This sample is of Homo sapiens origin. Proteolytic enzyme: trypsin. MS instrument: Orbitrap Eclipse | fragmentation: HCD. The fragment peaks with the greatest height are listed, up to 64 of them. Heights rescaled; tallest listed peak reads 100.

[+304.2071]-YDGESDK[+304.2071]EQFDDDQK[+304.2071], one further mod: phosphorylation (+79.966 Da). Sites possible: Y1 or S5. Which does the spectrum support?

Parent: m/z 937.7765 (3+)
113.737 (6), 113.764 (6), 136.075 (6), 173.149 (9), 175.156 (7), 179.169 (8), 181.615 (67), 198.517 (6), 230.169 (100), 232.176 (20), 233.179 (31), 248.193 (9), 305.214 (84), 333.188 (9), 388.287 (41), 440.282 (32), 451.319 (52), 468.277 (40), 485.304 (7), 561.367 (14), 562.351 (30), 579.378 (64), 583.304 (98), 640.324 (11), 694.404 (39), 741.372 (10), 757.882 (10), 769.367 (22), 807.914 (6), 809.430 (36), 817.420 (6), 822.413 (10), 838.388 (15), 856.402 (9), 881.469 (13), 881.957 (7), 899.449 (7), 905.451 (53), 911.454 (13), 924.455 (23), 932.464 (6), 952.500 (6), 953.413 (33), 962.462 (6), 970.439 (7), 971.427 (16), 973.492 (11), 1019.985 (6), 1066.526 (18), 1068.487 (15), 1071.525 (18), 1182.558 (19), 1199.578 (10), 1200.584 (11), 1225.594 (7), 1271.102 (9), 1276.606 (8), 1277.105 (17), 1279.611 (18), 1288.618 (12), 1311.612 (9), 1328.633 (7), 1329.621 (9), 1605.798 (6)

The fragment evidence, b1 at 468.277, b2 at 583.304 and b4 at 769.367, agrees with S5 but not with Y1. The residue carrying it is S5: [+304.2071]-YDGES[+79.9663]DK[+304.2071]EQFDDDQK[+304.2071].

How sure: very strong, 99%
Labelled peaks: 451.32 is y1, 579.38 is y2, 694.40 is y3, 809.43 is y4, 924.46 is y5, 1071.53 is y6, 1199.58 is y7, 1328.63 is y8, 468.28 is b1, 583.30 is b2, 640.32 is b3, 769.37 is b4, 561.37 is y2-H2O, 562.35 is y2-NH3, 1182.56 is y7-NH3, 838.39 is b5-H3PO4, 953.41 is b6-H3PO4, 757.88 is b8-H3PO4^2+, 440.28 is a1, 741.37 is a4, 136.08 is immonium Y, 305.21 is whole tag, 1200.58 is y7 13C